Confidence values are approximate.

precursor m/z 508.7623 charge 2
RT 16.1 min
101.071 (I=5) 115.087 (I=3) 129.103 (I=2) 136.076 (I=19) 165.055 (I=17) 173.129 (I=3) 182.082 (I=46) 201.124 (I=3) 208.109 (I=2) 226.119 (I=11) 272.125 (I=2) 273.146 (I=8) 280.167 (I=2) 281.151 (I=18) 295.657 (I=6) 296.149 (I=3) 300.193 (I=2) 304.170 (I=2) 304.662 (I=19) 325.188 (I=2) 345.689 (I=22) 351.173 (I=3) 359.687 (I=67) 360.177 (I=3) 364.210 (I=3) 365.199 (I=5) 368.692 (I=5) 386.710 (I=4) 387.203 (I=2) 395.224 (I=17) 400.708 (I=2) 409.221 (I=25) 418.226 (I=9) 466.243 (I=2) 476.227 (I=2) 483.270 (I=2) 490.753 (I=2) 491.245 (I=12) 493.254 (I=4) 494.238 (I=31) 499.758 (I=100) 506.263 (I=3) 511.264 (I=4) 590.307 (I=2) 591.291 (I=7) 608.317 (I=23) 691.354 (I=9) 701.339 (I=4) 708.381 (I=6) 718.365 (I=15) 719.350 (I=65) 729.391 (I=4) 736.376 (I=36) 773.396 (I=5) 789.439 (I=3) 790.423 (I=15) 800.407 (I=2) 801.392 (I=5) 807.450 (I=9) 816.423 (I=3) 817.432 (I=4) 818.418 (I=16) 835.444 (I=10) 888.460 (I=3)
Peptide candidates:
  QPREPQVY, probability 99%
Modifications: none
Formula: C45H69N13O14
Calculated mass: 1015.5087 Da
Matched intensity: 80%
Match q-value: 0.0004
Residues whose order the peaks leave open: R3-E4
Peak labels:
101.071 (I=5)[a1] 115.087 (I=3)[?] 129.103 (I=2)[?] 136.076 (I=19)[immonium Y] 165.055 (I=17)[?] 173.129 (I=3)[?] 182.082 (I=46)[y1] 201.124 (I=3)[?] 208.109 (I=2)[b2-H2O] 226.119 (I=11)[b2] 272.125 (I=2)[?] 273.146 (I=8)[?] 280.167 (I=2)[?] 281.151 (I=18)[y2] 295.657 (I=6)[b5-H2O++] 296.149 (I=3)[b5-NH3++] 300.193 (I=2)[?] 304.170 (I=2)[?] 304.662 (I=19)[b5++] 325.188 (I=2)[int(PQV)] 345.689 (I=22)[?] 351.173 (I=3)[?] 359.687 (I=67)[b6-H2O++] 360.177 (I=3)[b6-NH3++] 364.210 (I=3)[b3-H2O] 365.199 (I=5)[b3-NH3] 368.692 (I=5)[b6++] 386.710 (I=4)[?] 387.203 (I=2)[y6-H2O++] 395.224 (I=17)[?] 400.708 (I=2)[?] 409.221 (I=25)[b7-H2O++] 418.226 (I=9)[b7++] 466.243 (I=2)[?] 476.227 (I=2)[?] 483.270 (I=2)[a4] 490.753 (I=2)[?] 491.245 (I=12)[?] 493.254 (I=4)[b4-H2O] 494.238 (I=31)[b4-NH3] 499.758 (I=100)[parent-H2O++] 506.263 (I=3)[y4] 511.264 (I=4)[b4] 590.307 (I=2)[b5-H2O] 591.291 (I=7)[b5-NH3] 608.317 (I=23)[b5] 691.354 (I=9)[?] 701.339 (I=4)[?] 708.381 (I=6)[a6] 718.365 (I=15)[b6-H2O] 719.350 (I=65)[b6-NH3] 729.391 (I=4)[?] 736.376 (I=36)[b6] 773.396 (I=5)[y6-H2O] 789.439 (I=3)[?] 790.423 (I=15)[?] 800.407 (I=2)[?] 801.392 (I=5)[?] 807.450 (I=9)[a7] 816.423 (I=3)[?] 817.432 (I=4)[b7-H2O] 818.418 (I=16)[b7-NH3] 835.444 (I=10)[b7] 888.460 (I=3)[y7]

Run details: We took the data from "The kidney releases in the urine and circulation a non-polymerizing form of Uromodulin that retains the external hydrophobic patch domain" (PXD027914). This sample is of Homo sapiens origin. Sample details: method: Orbitrap Fusion Lumos, chymotrypsin digest, EThcD. Protease: chymotrypsin. Precursors were fragmented using HCD.